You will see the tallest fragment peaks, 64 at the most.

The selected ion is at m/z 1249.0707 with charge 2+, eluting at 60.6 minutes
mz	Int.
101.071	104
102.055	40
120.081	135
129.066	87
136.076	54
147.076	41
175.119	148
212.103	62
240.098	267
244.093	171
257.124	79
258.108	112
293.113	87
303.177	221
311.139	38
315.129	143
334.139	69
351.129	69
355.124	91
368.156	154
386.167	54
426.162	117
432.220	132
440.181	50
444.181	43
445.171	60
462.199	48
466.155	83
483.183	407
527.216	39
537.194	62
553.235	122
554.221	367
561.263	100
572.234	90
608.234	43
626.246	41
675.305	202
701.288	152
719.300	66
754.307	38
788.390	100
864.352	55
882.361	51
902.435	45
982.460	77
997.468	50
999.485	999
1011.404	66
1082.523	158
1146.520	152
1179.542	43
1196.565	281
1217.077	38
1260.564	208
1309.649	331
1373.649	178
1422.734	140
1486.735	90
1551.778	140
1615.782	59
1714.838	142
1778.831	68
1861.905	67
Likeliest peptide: EQQN[Deamidated]AFYEILNM[Oxidation]PNLNEEQR
Confidence: 98%
Alternatives: none
Chemical formula: C106H161N29O39S
Theoretical neutral mass: 2496.1227 Da
Precursor mass error: +1.7 ppm
Explained intensity: 87%
Bonds covered: 17 of 19
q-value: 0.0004
Species: Staphylococcus aureus
Stretches of unproven order: E1-Q2, N4-A5
Annotation:
m/z 175.119: y1
m/z 303.177: y2
m/z 432.220: y3
m/z 561.263: y4
m/z 675.305: y5
m/z 788.390: y6
m/z 902.435: y7
m/z 999.485: y8
m/z 1146.520: y9
m/z 1260.564: y10
m/z 1373.649: y11
m/z 1486.735: y12
m/z 1615.782: y13
m/z 1778.831: y14
m/z 258.108: b2
m/z 386.167: b3
m/z 572.234: b5
m/z 719.300: b6
m/z 882.361: b7
m/z 1011.404: b8
m/z 982.460: y8-17
m/z 1082.523: y9-64
m/z 1196.565: y10-64
m/z 1309.649: y11-64
m/z 1422.734: y12-64
m/z 1551.778: y13-64
m/z 1714.838: y14-64
m/z 1861.905: y15-64
m/z 240.098: b2-18
m/z 368.156: b3-18
m/z 483.183: b4-18
m/z 554.221: b5-18
m/z 701.288: b6-18
m/z 864.352: b7-18
m/z 102.055: a1
m/z 1217.077: precursor-64^2
m/z 212.103: int(PN)
m/z 244.093: int(QN[Deamidated])
m/z 257.124: int(QQ)
m/z 293.113: int(YE)
m/z 311.139: int(FY)
m/z 315.129: int(QN[Deamidated]A)
m/z 334.139: int(N[Deamidated]AF)
m/z 440.181: int(FYE)
m/z 462.199: int(QN[Deamidated]AF)
m/z 101.071: imm(Q)
m/z 120.081: imm(F)
m/z 136.076: imm(Y)

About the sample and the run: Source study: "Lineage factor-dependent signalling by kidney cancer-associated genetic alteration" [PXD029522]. Source organism: Homo sapiens. Experimental condition: material: cells; health: clear cell renal cell carcinoma; treatment: anti-HIF2A pull-down. Protease used: trypsin. Fragmentation was carried out by HCD, with Q Exactive as the instrument.